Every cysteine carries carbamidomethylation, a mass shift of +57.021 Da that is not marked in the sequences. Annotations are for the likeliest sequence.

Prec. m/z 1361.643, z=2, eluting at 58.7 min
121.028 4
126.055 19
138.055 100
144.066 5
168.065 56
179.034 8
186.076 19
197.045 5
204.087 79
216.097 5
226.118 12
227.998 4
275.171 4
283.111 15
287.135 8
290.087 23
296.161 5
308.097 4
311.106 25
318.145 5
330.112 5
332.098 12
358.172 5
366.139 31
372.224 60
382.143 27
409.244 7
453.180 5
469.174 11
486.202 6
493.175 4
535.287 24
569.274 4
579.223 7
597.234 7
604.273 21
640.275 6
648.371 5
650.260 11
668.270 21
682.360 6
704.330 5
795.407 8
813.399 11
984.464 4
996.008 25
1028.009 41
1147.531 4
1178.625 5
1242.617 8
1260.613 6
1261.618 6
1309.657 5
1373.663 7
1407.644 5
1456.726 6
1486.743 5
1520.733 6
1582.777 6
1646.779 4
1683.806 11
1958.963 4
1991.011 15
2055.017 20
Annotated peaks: 275.17 (y2), 372.22 (y3), 535.29 (y4), 648.37 (y5), 795.41 (y6), 1242.62 (y10), 1373.66 (y11), 1486.74 (y12), 1646.78 (y13), 2055.02 (y17), 1028.01 (y17^2), 311.11 (b2), 382.14 (b3), 469.17 (b4), 597.23 (b5), 668.27 (b6), 1178.63 (y10-64), 1309.66 (y11-64), 1582.78 (y13-64), 1991.01 (y17-64), 996.01 (y17-64^2), 318.15 (b3-64), 579.22 (b5-18), 604.27 (b6-64), 650.26 (b6-18), 283.11 (a2), 640.28 (a6), 287.14 (int ASQ), 296.16 (int PPT), 358.17 (int ASQA), 409.24 (int PPTL), 569.27 (int PPTLC), 682.36 (int PPTLCL)
Matches:
1. M(ox)YASQAPPTLCLMGNYLM(ox)IYPQK	99%
PTMs: oxidation on M1 and oxidation on M18 | Theoretical neutral mass: 2721.2675 Da | Intensity explained: 48% | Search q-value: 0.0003 | Neutral mass: 2721.271 Da | Residues whose order the peaks leave open: M1-Y2, P7-L10, G14-L17, Q22-K23

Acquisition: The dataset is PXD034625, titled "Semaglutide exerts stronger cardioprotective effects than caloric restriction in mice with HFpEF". Sampled organism(s): Mus musculus. Conditions of this sample: material: blood plasma. The protease here was trypsin. The spectra were recorded with HCD fragmentation.